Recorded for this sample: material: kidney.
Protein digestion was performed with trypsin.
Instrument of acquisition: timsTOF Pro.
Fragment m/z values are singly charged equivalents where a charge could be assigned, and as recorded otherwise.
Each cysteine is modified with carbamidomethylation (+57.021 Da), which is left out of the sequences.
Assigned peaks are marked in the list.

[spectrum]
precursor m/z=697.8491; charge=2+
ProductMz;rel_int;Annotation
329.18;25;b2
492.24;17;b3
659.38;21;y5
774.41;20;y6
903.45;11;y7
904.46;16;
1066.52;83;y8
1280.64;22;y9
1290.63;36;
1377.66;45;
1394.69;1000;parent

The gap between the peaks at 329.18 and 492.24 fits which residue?
The match is tyrosine (Y): gap 163.06, residue mass 163.06.

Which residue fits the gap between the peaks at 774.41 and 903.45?
The interval measures 129.04 and matches glutamate (E), residue mass 129.04.

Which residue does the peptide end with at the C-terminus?
The residue is arginine (R).

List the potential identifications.
NK(+86.04)YEDEINKR
Confidence: 90%
Competing matches: none

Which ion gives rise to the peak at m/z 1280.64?
m/z 1280.64 is y9: the last 9 residues (KYEDEINKR), charge 1+.

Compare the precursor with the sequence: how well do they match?
Expected m/z 697.8492; deviation -0.1 ppm.

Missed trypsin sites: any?
Total missed: 1 (after K9).